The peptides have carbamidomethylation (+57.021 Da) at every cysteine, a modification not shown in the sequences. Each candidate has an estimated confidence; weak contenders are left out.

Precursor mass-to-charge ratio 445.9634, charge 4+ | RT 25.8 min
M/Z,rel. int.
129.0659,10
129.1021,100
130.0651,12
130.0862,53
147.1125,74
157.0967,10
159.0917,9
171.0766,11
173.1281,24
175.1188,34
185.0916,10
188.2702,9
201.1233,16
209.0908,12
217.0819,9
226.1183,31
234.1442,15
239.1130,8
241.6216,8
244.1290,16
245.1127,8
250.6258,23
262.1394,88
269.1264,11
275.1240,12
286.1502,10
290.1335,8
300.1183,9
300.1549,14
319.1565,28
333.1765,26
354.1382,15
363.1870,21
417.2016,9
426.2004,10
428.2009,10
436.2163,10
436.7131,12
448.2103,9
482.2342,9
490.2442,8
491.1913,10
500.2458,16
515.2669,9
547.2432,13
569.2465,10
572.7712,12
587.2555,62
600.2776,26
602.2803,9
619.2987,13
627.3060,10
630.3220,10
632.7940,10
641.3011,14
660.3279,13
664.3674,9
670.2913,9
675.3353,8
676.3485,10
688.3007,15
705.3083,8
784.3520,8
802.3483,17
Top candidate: ERWDTNKVDHHTDK
Reliability: 0.99
PTMs: none; Elemental formula: C75H113N25O26; Error: -2.4 ppm; Explained intensity: 61%; Bonds covered: 10 of 13; From protein: Coagulation factor XIII A chain (F13A1, P00488); Residues: 56-69; Precursor neutral mass: 1779.824 Da
Peak annotations: y1-H2O 129.1021, y2 262.1394, y1 147.1125, b4 587.2555, y1-NH3 130.0862, y5 2+ 319.1565, y4 2+ 250.6258, y3 363.1870, b6 802.3483, y4 500.2458, y2-H2O 244.1290, b5 688.3007, internal HTD 354.1382, b10 2+ 641.3011, y5-H2O 619.2987, internal HH 275.1240, b9 2+ 572.7712, b2-NH3 269.1264, b10-NH3 2+ 632.7940, y7 2+ 426.2004, b4-H2O 569.2465, b2 286.1502, b5-H2O 670.2913, internal DT 217.0819, W immonium 159.0917, y4-H2O 482.2342, y7-H2O 2+ 417.2016, y2-NH3 245.1127, internal HT 239.1130, y4-H2O 2+ 241.6216

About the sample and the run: The sample was prepared from Homo sapiens. The sample: material: high-grade serous ovarian tumour tissue; clinical group: high-grade serous ovarian cancer. The digestion used trypsin. Fragmented by HCD.